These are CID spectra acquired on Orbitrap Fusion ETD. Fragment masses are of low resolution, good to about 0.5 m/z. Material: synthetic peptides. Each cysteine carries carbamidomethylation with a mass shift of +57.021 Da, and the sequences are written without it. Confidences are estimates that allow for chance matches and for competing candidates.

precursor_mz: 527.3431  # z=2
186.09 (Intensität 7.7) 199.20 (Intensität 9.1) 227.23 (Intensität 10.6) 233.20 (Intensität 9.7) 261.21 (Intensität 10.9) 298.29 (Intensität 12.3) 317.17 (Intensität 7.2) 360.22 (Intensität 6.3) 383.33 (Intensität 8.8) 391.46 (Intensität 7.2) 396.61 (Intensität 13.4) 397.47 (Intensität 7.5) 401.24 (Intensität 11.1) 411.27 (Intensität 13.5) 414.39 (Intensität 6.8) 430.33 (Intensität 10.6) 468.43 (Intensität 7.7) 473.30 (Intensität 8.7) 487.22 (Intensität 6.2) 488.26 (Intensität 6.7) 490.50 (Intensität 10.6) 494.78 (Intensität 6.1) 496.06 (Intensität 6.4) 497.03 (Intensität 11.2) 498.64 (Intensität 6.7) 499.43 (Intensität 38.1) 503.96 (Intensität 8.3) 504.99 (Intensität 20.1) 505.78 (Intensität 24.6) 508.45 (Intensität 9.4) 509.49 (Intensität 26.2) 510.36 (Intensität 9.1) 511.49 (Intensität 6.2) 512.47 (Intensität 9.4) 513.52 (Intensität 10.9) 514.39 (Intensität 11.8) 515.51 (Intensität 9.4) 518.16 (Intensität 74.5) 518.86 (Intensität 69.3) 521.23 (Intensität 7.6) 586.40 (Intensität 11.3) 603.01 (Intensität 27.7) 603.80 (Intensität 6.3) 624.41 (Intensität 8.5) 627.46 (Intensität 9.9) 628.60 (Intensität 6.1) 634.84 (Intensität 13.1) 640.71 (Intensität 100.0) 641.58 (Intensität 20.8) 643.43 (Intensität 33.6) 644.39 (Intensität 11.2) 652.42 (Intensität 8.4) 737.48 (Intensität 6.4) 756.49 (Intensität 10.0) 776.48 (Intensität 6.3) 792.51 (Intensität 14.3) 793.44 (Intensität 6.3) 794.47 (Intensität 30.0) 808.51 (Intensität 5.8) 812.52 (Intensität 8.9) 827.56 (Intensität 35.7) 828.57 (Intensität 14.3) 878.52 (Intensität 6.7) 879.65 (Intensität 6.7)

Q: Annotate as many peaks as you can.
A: 199.20 (a2); 227.23 (b2); 298.29 (b3); 317.17 (y3); 383.33 (a4); 411.27 (b4); 414.39 (y9++); 430.33 (y4); 468.43 (b5); 518.16 (precursor-H2O++); 586.40 (y6); 624.41 (b7); 643.43 (y7); 644.39 (y7 isotope); 737.48 (b8); 756.49 (y8); 808.51 (b9); 827.56 (y9); 828.57 (y9 isotope); 879.65 (b10)

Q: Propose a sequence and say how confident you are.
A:
1. LIALGGVIAAR, probability 0.99

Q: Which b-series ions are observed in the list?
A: b2, b3, b4, b5, b7, b8, b9 and b10.

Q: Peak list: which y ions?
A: y3, y4, y6, y7, y8 and y9.

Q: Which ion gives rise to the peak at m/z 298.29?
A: m/z 298.29 is b3: the first 3 residues (LIA), charge 1+.